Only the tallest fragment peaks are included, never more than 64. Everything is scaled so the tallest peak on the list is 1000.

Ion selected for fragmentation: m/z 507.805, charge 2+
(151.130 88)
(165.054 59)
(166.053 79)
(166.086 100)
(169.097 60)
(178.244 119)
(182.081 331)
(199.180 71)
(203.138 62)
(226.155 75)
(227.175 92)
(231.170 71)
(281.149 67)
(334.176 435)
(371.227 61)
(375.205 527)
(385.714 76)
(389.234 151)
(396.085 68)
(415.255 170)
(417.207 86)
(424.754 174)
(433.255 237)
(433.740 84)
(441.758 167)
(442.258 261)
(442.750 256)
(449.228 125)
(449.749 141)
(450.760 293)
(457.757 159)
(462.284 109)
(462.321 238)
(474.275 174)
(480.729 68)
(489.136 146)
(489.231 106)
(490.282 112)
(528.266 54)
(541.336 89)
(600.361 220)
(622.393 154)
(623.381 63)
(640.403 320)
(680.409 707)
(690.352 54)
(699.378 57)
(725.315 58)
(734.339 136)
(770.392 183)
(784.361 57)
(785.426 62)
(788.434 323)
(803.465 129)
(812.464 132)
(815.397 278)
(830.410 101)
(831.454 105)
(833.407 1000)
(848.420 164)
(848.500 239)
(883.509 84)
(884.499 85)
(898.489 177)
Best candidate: ILTNVVPKM
ID confidence: 99%
Alternative assignments: none
Matched intensity: 22% | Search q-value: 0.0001 | Species: Homo sapiens | Order taken from the database: T3-V5, P7-M9
Identified fragments:
* 199.180 = a2
* 227.175 = b2
* 375.205 = y3
* 385.714 = y7-18^2
* 442.750 = y8-17^2
* 474.275 = y4
* 541.336 = b5
* 622.393 = b6-18
* 623.381 = b6-17
* 640.403 = b6
* 788.434 = y7
* 883.509 = y8-18
* 884.499 = y8-17

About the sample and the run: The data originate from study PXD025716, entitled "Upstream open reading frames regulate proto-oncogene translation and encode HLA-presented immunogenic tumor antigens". The sample material stems from Homo sapiens. Experimental condition: material: CD34-enriched hematopoietic progenitor cells from mobilized blood; clinical group: benign (no hematological malignancy); extract: HLA class I peptides (W6/32 immunoaffinity); method: nano-LC-MS/MS, Orbitrap Fusion Lumos, CID, positive. No enzymatic digestion preceded the measurement of these peptides. Fragmentation method: CID.